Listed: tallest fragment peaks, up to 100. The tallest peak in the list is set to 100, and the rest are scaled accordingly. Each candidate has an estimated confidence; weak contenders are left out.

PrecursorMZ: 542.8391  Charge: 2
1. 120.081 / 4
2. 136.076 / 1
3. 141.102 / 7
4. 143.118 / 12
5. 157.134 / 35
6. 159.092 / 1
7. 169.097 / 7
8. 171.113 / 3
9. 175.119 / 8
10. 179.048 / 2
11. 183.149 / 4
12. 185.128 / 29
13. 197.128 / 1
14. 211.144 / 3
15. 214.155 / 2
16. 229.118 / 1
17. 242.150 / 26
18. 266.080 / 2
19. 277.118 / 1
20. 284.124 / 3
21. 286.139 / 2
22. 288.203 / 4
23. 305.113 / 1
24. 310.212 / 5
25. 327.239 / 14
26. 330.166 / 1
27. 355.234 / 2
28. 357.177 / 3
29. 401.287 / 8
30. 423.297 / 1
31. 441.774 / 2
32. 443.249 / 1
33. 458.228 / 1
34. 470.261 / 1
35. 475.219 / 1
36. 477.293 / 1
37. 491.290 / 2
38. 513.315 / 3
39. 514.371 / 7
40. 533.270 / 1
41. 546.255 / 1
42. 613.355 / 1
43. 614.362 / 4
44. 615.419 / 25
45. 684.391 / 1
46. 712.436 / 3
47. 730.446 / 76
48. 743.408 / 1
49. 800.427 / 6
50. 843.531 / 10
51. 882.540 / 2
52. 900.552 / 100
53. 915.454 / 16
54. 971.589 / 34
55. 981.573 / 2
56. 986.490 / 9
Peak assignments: 175.12 = y1+ +R, 288.20 = y2+ +I, 401.29 = y3+ +L, 514.37 = y4+ +L, 615.42 = y5+ +T, 730.45 = y6+ +D, 843.53 = y7+ +I, 900.55 = y8+ +G, 971.59 = y9+ +A, 185.13 = b2+ +LA, 242.15 = b3+ +G, 355.23 = b4+ +I, 470.26 = b5+ +D, 684.39 = b7+ +TL, 712.44 = y6-H2O+, 882.54 = y8-H2O+, 441.77 = y8-H2O++, 477.29 = y9-H2O++, 157.13 = a2+, 214.16 = a3+, 327.24 = a4+, 143.12 = int. GI-CO, 171.11 = int. GI, 229.12 = int. ID, 286.14 = int. GID, 330.17 = int. IDT, 357.18 = int. AGID, 443.25 = int. IDTL
Best candidate: LAGIDTLLIR
Assignment confidence: high, 99%
Monoisotopic mass: 1083.6652 Da
Mass error: -1.4 ppm
Intensity explained: 82%
Protein's organism: Homo sapiens
Precursor neutral mass: 1083.664 Da

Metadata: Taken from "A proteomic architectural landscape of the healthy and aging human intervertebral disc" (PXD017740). Taxonomy: Homo sapiens. Recorded for this sample: material: intervertebral disc; extract: 4M guanidine hydrochloride extract, tryptic peptides; fraction: high pH reversed-phase fraction 2. Protease used: trypsin. MS2 spectra: HCD, acquired on Orbitrap Fusion Lumos.